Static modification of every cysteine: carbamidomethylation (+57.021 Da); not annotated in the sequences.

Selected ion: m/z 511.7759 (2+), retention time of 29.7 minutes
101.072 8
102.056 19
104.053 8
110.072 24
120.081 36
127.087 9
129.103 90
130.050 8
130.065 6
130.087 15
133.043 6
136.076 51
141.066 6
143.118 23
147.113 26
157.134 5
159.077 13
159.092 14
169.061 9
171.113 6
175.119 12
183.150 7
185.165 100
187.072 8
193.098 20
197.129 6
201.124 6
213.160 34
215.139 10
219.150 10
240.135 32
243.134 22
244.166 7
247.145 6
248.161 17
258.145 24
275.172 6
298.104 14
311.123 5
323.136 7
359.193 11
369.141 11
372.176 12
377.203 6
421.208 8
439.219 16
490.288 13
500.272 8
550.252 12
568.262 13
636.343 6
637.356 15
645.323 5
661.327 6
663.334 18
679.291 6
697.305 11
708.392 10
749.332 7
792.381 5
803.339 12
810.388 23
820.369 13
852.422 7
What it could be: {"VILEEKYE": "99%"}
PTMs: none; Chemical formula: C47H75N9O16; Theoretical neutral mass: 1021.5332 Da; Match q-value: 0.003; Protein: Spectrin beta chain (LOC116290061, A0A6P8HCV3); Observed mass: 1021.537 Da; Specificity: one end was not made by the enzyme
Interpreted peaks: 102.056 is imm E; 130.050 is y1-H2O+; 136.076 is imm Y; 185.165 is a2+; 213.160 is b2+; 311.123 is y2+; 372.176 is int(LEE); 421.208 is y3-H2O+; 439.219 is y3+; 500.272 is int(LEEK); 550.252 is y4-H2O+; 568.262 is y4+; 679.291 is y5-H2O+; 697.305 is y5+; 792.381 is y6-H2O+; 810.388 is y6+

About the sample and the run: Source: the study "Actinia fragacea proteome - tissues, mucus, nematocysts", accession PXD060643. Organism of origin: Actinia fragacea. Recorded for this sample: extract: SDT buffer protein extract, trypsin digest. Peptides were generated by digestion with trypsin. Instrument used: Q Exactive HF. Fragmentation used: HCD.